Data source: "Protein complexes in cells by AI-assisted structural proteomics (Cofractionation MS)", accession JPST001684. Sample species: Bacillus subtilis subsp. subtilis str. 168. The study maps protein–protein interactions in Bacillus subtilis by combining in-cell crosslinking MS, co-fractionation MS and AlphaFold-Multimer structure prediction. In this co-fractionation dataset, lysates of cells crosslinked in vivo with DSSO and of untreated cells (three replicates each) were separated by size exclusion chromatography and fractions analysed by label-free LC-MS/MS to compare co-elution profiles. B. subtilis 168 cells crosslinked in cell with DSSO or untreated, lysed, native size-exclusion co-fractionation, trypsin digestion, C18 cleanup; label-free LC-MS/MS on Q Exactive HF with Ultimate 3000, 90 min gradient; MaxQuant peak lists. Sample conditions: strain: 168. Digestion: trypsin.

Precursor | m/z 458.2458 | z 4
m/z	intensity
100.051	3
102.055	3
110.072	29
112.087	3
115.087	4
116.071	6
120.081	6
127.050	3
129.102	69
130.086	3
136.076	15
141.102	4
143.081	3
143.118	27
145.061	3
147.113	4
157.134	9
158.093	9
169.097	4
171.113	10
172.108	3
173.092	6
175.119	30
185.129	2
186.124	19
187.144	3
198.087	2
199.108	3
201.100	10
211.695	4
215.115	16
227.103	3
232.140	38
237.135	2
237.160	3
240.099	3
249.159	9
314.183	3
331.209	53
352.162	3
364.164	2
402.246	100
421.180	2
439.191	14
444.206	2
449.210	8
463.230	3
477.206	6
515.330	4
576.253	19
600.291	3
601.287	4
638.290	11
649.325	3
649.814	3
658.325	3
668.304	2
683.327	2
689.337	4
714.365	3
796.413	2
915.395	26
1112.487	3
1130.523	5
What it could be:
#1 GKPEHVHTLN[+0.9840]GSGLAVGR - 60%
#2 other - 40%
Precursor neutral mass: 1828.954 Da
Fragment matches: E immonium (102.055) | H immonium (110.072) | R-NH3 immonium (112.087) | GS-H2O internal (127.050) | GL-CO internal (143.118) | GS internal (145.061) | LA-CO internal (157.134) | y_1-NH3 (158.093) | b_2-NH3 (169.097) | GL internal (171.113) | y_1 (175.119) | LA internal (185.129) | b_2 (186.124) | PE-CO internal (199.108) | y_2-NH3 (215.115) | PE internal (227.103) | y_2 (232.140) | HV internal (237.135) | y_3-NH3 (314.183) | y_3 (331.209) | PEH internal (364.164) | y_4 (402.246) | PEHV internal (463.230) | y_5 (515.330) | PEHVH internal (600.291) | b_13-NH3++ (649.814) | b_13++ (658.325)